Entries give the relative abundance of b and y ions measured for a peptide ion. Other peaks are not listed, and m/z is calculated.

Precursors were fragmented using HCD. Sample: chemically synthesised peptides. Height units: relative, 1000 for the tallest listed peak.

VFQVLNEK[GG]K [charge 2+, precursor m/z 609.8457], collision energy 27
972.547(470) y7
844.489(930) y6
745.420(1000) y5
632.336(590) y4
587.355(210) b5
560.311(210) y8^2+
518.293(190) y3
486.777(190) y7^2+
474.271(180) b4
389.251(230) y2
375.203(690) b3
247.144(350) b2
147.113(550) y1

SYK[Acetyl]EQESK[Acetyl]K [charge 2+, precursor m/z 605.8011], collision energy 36
960.500(920) y7
790.394(1000) y6
661.352(500) y5
562.285(30) y8^2+
550.251(50) b4
533.293(410) y4
480.753(150) y7^2+
421.208(580) b3
404.250(700) y3
317.218(480) y2
251.103(210) b2
147.113(220) y1

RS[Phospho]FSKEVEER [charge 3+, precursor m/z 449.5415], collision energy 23
789.410(20) y6
686.302(210) b5
661.315(760) y5
586.753(120) b9^2+
558.207(210) b4
532.273(1000) y4
522.232(230) b8^2+
512.259(170) y8^2+
471.175(30) b3
457.710(350) b7^2+
438.725(110) y7^2+
433.204(960) y3
408.176(770) b6^2+
395.209(270) y6^2+
343.655(140) b5^2+
331.161(90) y5^2+
324.107(150) b2
304.162(690) y2
266.640(70) y4^2+
217.106(20) y3^2+
175.119(290) y1

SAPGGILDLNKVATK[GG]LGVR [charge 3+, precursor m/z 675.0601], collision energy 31
1085.679(83) y9
957.584(208) y8
933.052(917) y17^2+
884.526(1000) y16^2+
875.497(42) b17^2+
858.516(625) y7
856.015(375) y15^2+
827.504(125) y14^2+
787.478(167) y6
770.962(833) y13^2+
714.420(333) y12^2+
669.375(83) b14^2+
656.907(250) y11^2+
600.365(83) y10^2+
543.343(125) y9^2+
479.296(42) y8^2+
444.293(167) y4
394.243(83) y6^2+
331.209(167) y3
175.119(83) y1
159.076(208) b2

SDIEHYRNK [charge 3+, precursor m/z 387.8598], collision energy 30
846.422(360) y6
717.379(660) y5
580.320(760) y4
537.770(570) y8^2+
480.257(790) y7^2+
423.714(450) y6^2+
417.257(160) y3
359.193(1000) y5^2+
290.664(30) y4^2+
261.156(70) y2
203.066(330) b2
147.113(310) y1
131.081(180) y2^2+

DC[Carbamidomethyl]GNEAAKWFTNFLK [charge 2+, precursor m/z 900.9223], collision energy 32
1654.732(60) b14
1541.648(80) b13
1525.780(160) y13
1468.758(100) y12
1394.579(180) b12
1354.715(230) y11
1280.536(50) b11
1225.673(550) y10
1179.489(120) b10
1154.636(680) y9
1083.599(540) y8
1032.420(290) b9
955.504(1000) y7
846.341(80) b8
843.409(610) y14^2+
771.328(210) b13^2+
769.424(600) y6
763.394(330) y13^2+
734.883(130) y12^2+
718.246(240) b7
697.793(60) b12^2+
677.861(50) y11^2+
647.209(270) b6
640.772(60) b11^2+
622.356(450) y5
613.340(60) y10^2+
590.248(30) b10^2+
576.172(420) b5
521.308(230) y4
447.129(260) b4
407.265(310) y3
333.086(160) b3
276.065(540) b2
260.197(460) y2
147.113(490) y1

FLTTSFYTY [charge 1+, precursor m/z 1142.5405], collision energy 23
995.472(14) y8
961.467(703) b8
882.388(324) y7
860.419(1000) b7
781.340(297) y6
697.356(865) b6
680.293(257) y5
593.261(230) y4
550.287(419) b5
463.255(135) b4
446.192(189) y3
362.207(122) b3
283.129(162) y2
261.160(81) b2